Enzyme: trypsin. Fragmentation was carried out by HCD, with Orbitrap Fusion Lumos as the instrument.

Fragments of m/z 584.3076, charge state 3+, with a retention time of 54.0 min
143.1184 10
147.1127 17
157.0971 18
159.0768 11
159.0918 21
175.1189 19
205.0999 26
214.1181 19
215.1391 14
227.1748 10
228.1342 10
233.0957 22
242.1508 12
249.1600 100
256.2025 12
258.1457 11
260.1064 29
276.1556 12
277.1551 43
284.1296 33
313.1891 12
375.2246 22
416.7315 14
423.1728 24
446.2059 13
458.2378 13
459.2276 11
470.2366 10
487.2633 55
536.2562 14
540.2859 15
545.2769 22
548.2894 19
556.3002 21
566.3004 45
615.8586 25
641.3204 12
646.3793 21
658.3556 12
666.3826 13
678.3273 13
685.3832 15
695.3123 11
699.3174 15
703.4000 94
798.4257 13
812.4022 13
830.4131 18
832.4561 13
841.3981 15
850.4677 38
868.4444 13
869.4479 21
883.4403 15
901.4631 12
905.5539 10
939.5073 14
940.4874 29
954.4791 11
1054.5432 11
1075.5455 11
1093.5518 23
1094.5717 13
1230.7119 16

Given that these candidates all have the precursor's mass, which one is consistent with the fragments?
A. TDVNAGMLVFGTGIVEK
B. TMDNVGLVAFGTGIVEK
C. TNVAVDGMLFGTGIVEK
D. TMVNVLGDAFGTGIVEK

D; TMVNVLGDAFGTGIVEK.

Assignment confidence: secure
Peak annotations: y_1 = 147.1127, a_2 = 205.0999, b_2 = 233.0957, y_2-H2O = 258.1457, y_2 = 276.1556, internal-VNV = 313.1891, y_3 = 375.2246, y_8-H2O 2+ = 416.7315, b_4 = 446.2059, b_5 = 545.2769, y_6 = 646.3793, b_6 = 658.3556, y_7-H2O = 685.3832, y_7 = 703.4000, b_8-H2O = 812.4022, b_8 = 830.4131, y_8-H2O = 832.4561, y_8 = 850.4677, b_9-H2O = 883.4403, y_11-H2O = 1075.5455, y_11 = 1093.5518